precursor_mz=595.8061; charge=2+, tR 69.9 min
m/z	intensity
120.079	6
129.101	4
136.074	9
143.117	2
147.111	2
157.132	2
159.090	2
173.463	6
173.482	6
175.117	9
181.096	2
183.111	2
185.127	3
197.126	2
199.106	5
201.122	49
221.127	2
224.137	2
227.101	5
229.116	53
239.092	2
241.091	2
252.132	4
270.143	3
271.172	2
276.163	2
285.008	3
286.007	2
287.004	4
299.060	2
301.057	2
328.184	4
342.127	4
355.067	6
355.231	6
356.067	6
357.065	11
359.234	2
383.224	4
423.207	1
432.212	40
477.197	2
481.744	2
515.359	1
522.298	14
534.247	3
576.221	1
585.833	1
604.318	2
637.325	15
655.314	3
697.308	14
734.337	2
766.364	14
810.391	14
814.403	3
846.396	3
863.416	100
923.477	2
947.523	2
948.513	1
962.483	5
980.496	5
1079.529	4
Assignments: 175.117 -> y1 +R, 359.234 -> y3 +AL, 522.298 -> y4 +Y, 637.325 -> y5 +D, 766.364 -> y6 +E, 863.416 -> y7 +P, 432.212 -> y7^2, 962.483 -> y8 +V, 481.744 -> y8^2, 229.116 -> b2 +DL, 328.184 -> b3 +V, 271.172 -> y2-NH3, 846.396 -> y7-NH3, 423.207 -> y7-H2O^2, 201.122 -> a2, 157.132 -> AL-CO internal, 185.127 -> AL internal, 197.126 -> VP internal, 199.106 -> PE-CO internal, 227.101 -> PE internal, 342.127 -> PED internal, 576.221 -> PEDYA internal, 136.074 -> Imm-Y
Best hit: DLVPEDYALR
Posterior probability: 99%
Molecular formula: C53H83N13O18 | Monoisotopic mass: 1189.5979 Da | Mass error: -0.2 ppm | Intensity explained: 70% | Bond coverage: 7 of 9 | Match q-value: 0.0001

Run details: Species of origin: Labeo rohita. The digesting enzyme was trypsin. The spectra come from Orbitrap Fusion, and fragmentation was by HCD.